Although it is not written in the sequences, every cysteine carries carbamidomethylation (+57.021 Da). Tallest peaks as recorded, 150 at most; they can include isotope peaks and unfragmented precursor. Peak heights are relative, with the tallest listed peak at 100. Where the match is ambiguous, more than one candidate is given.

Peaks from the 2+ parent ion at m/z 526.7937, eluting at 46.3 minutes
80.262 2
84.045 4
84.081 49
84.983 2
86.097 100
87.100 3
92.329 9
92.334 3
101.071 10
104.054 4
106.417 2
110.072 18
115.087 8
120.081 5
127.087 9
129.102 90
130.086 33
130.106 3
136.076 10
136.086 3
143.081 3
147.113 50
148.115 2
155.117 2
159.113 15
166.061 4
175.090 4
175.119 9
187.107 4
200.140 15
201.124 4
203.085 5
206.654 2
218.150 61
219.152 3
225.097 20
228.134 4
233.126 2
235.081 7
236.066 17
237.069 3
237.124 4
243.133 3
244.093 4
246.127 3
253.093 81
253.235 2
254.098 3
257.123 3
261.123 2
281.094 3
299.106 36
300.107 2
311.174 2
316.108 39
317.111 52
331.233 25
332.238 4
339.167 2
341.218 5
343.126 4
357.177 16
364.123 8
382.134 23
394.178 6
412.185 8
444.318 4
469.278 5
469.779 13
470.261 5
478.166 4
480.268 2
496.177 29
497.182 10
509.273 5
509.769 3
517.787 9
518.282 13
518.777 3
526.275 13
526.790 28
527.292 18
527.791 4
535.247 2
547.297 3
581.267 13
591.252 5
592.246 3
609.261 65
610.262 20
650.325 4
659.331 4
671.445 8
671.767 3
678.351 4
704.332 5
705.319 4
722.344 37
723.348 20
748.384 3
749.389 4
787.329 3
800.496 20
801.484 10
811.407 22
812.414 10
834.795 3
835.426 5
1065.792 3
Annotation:
| m/z | ion |
|---|---|
| 147.113 | y1+ |
| 218.150 | y2+ |
| 331.233 | y3+ |
| 444.318 | y4+ |
| 671.445 | y6+ |
| 469.278 | y8++ |
| 253.093 | b2+ |
| 382.134 | b3+ |
| 496.177 | b4+ |
| 609.261 | b5+ |
| 722.344 | b6+ |
| 835.426 | b7+ |
| 129.102 | y1-H2O+ |
| 130.086 | y1-NH3+ |
| 200.140 | y2-H2O+ |
| 201.124 | y2-NH3+ |
| 235.081 | b2-H2O+ |
| 364.123 | b3-H2O+ |
| 478.166 | b4-H2O+ |
| 591.252 | b5-H2O+ |
| 704.332 | b6-H2O+ |
| 705.319 | b6-NH3+ |
| 225.097 | a2+ |
| 581.267 | a5+ |
| 517.787 | p-H2O++ |
| 518.282 | p-NH3++ |
| 526.790 | p++ |
| 228.134 | internal-NI |
| 244.093 | internal-EN |
| 339.167 | internal-ENI-H2O |
| 341.218 | internal-NII |
| 357.177 | internal-ENI |
| 470.261 | internal-ENII |
| 84.045 | immonium E-H2O |
| 84.081 | immonium K-NH3 |
| 86.097 | immonium L/I |
| 110.072 | immonium H |
| 87.100 | immonium L/I iso1 |
| 130.106 | y1-H2O+ iso1 |
| 148.115 | y1+ iso1 |
| 219.152 | y2+ iso1 |
| 254.098 | b2+ iso1 |
| 332.238 | y3+ iso1 |
| 497.182 | b4+ iso1 |
| 527.292 | p++ iso1 |
| 527.791 | p++ iso2 |
| 610.262 | b5+ iso1 |
| 723.348 | b6+ iso1 |
ID: DHENIIIAK, 0.99
PTMs: none; Chemical formula: C46H77N13O15; Monoisotopic mass: 1051.5662 Da; Mass error: +6.3 ppm; Explained intensity: 68%; Backbone bonds with an ion: 8 of 8

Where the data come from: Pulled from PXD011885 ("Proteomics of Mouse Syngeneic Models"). Species: Mus musculus. Recorded for this sample: strain: LLCsr; tumor type: lung cancer; extract: membrane-enriched fraction. Digestion was done with trypsin. Spectra were recorded on Q Exactive using HCD fragmentation.